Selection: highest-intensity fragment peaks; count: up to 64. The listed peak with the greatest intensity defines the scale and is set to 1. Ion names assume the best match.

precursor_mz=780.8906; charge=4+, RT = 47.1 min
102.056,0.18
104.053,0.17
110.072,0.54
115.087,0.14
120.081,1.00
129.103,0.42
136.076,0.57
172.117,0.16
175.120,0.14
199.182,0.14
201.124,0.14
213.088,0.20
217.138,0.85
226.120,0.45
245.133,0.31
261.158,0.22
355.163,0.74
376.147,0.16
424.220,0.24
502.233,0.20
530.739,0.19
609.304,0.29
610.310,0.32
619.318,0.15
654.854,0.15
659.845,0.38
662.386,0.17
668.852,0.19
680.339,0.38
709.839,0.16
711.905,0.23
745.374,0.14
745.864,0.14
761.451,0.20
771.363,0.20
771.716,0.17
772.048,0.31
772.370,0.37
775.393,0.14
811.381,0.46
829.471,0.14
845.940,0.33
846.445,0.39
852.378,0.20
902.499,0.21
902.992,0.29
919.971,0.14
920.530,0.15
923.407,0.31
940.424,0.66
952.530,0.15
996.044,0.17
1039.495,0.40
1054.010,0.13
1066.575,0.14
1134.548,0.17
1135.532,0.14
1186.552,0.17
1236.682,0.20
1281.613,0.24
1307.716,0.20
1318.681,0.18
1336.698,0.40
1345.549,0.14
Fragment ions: 261.158 [y3] | 424.220 [y4] | 609.304 [y6] | 680.339 [y7] | 811.381 [y8] | 940.424 [y9] | 1039.495 [y10] | 1186.552 [y11] | 245.133 [b2] | 129.103 [y1-18] | 923.407 [y9-17] | 217.138 [a2] | 355.163 [int. PQE] | 502.233 [int. PQEF] | 102.056 [Imm-E] | 104.053 [Imm-M] | 110.072 [Imm-H] | 120.081 [Imm-F] | 136.076 [Imm-Y]
First choice: MLPDYPLVLHGASSVPQEFVEMANAYGGK 90%
Modifications: none
Precursor error: +7.6 ppm
Bond coverage: 9 of 28
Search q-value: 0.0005
Protein match: fructose-bisphosphate aldolase (fba, Q72A54)
Taxon: Nitratidesulfovibrio vulgaris

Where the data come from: Organisms in this study: Nitratidesulfovibrio vulgaris str. Hildenborough and Methanococcus maripaludis S2. Sample details: material: whole cells; medium: CCMA medium, anaerobic, 37 °C; time: stationary phase. Protease used: trypsin. Fragmentation was carried out by HCD, with Orbitrap Exploris 480 as the instrument.